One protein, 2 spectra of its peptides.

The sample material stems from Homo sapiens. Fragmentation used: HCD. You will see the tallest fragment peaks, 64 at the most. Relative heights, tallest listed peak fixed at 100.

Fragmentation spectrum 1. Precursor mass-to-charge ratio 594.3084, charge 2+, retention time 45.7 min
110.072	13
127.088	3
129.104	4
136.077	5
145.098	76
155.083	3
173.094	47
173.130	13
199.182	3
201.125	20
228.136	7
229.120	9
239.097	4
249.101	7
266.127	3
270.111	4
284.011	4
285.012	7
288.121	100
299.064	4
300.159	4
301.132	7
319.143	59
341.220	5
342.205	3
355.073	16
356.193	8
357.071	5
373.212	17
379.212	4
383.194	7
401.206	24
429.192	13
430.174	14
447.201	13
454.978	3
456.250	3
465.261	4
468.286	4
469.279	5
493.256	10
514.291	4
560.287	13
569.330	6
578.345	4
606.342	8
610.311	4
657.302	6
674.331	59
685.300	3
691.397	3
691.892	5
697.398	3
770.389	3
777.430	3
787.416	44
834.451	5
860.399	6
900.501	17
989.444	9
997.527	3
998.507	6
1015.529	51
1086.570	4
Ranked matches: {"TADLINLQHY": "99%"}
Fragment annotation: imm. H at 110.07 | imm. Y at 136.08 | a(2) at 145.10 | b(2)-H2O at 155.08 | b(2) at 173.09 | internal DL-CO at 201.13 | internal IN at 228.14 | internal DL at 229.12 | internal QH at 266.13 | b(3)-H2O at 270.11 | b(3) at 288.12 | internal ADL at 300.16 | y(2)-H2O at 301.13 | y(2) at 319.14 | internal LIN at 341.22 | internal DLI at 342.21 | internal NLQ at 356.19 | a(4) at 373.21 | internal LQH at 379.21 | b(4)-H2O at 383.19 | b(4) at 401.21 | y(3)-H2O at 429.19 | y(3)-NH3 at 430.17 | y(3) at 447.20 | internal DLIN at 456.25 | internal INLQ at 469.28 | internal NLQH at 493.26 | b(5) at 514.29 | y(4) at 560.29 | y(5)-NH3 at 657.30 | y(5) at 674.33 | y(6)-NH3 at 770.39 | y(6) at 787.42 | y(7) at 900.50 | y(8)-H2O at 997.53 | y(8)-NH3 at 998.51 | y(8) at 1015.53 | y(9) at 1086.57

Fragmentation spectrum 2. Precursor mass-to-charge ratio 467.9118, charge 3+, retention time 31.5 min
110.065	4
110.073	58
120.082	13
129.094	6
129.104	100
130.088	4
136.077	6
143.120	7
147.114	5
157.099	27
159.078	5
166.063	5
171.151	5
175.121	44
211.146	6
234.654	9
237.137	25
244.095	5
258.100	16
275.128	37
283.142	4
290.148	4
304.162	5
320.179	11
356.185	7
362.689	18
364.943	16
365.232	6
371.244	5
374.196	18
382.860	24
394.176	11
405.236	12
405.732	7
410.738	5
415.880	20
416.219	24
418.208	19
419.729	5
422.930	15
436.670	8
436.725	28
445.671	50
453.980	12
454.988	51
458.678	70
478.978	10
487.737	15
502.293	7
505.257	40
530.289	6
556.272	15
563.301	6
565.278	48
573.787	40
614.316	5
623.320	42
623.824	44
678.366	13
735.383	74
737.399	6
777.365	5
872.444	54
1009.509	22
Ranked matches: {"GVVHHHGLFQDR": "99%"}
Fragment annotation: imm. H at 110.07 | imm. F at 120.08 | a(2) at 129.10 | b(2) at 157.10 | y(1) at 175.12 | internal VH at 237.14 | internal QD at 244.10 | internal HH at 275.13 | y(4)^2+ at 283.14 | y(2) at 290.15 | b(7)^2+ at 362.69 | internal VHH at 374.20 | y(9)^3+ at 382.86 | y(3) at 418.21 | y(7)^2+ at 436.73 | a(5) at 502.29 | y(8)^2+ at 505.26 | b(5) at 530.29 | y(4) at 565.28 | y(9)^2+ at 573.79 | b(11)^2+ at 614.32 | y(10)^2+ at 623.32 | y(10)^2+ isotope at 623.82 | y(5) at 678.37 | y(6) at 735.38 | y(7) at 872.44 | y(8) at 1009.51

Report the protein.
Serine/threonine-protein kinase 40 (STK40, Q8N2I9).

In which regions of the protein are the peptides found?
GVVHHHGLFQDR (105-116), TADLINLQHY (153-162).

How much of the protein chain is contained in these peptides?
5% of the protein: 22 of 435 residues.